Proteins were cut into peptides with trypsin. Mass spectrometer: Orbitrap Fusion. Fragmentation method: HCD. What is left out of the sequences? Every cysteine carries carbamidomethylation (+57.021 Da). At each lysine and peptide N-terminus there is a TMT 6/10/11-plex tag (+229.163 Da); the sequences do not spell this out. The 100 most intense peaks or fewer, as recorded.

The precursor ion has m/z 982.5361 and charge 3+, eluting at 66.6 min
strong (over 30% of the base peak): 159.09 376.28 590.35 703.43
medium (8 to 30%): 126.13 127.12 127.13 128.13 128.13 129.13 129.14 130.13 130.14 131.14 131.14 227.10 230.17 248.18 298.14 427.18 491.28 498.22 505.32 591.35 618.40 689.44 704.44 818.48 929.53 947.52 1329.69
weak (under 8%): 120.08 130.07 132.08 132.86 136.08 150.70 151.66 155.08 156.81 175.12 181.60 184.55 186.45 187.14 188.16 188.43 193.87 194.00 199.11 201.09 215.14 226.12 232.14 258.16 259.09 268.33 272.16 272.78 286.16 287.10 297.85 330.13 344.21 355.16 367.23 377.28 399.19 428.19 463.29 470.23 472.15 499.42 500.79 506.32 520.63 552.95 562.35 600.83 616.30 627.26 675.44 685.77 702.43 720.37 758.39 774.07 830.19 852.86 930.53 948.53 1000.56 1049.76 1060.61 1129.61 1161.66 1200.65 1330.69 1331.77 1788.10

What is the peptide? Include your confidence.
NFVIPEAEAEWVGLTLEEALEK - confident

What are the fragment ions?
| m/z | ion |
|---|---|
| 120.08 | immonium F |
| 126.13 | reporter ion |
| 127.12 | reporter ion |
| 127.13 | reporter ion |
| 128.13 | reporter ion |
| 128.13 | reporter ion |
| 129.13 | reporter ion |
| 129.14 | reporter ion |
| 130.13 | reporter ion |
| 130.14 | reporter ion |
| 131.14 | reporter ion |
| 131.14 | reporter ion |
| 159.09 | immonium W |
| 187.14 | internal LT-CO |
| 199.11 | internal PE-CO |
| 201.09 | internal EA |
| 215.14 | internal LT |
| 227.10 | internal PE |
| 230.17 | intact tag |
| 258.16 | internal WV-CO |
| 259.09 | internal EE |
| 272.16 | internal GLT |
| 286.16 | internal WV |
| 298.14 | internal PEA |
| 330.13 | internal EAE |
| 344.21 | b1 |
| 376.28 | y1 |
| 377.28 | y1 M+1 |
| 427.18 | internal PEAE |
| 428.19 | internal PEAE M+1 |
| 463.29 | a2 |
| 491.28 | b2 |
| 498.22 | internal PEAEA |
| 505.32 | y2 |
| 506.32 | y2 M+1 |
| 562.35 | a3 |
| 590.35 | b3 |
| 591.35 | b3 M+1 |
| 618.40 | y3 |
| 627.26 | internal PEAEAE |
| 675.44 | a4 |
| 689.44 | y4 |
| 703.43 | b4 |
| 704.44 | b4 M+1 |
| 818.48 | y5 |
| 929.53 | b6 |
| 930.53 | b6 M+1 |
| 947.52 | y6 |
| 948.53 | y6 M+1 |
| 1000.56 | b7 |
| 1060.61 | y7 |
| 1129.61 | b8 |
| 1161.66 | y8 |
| 1200.65 | b9 |
| 1329.69 | b10 |
| 1330.69 | b10 M+1 |
| 1331.77 | y10 |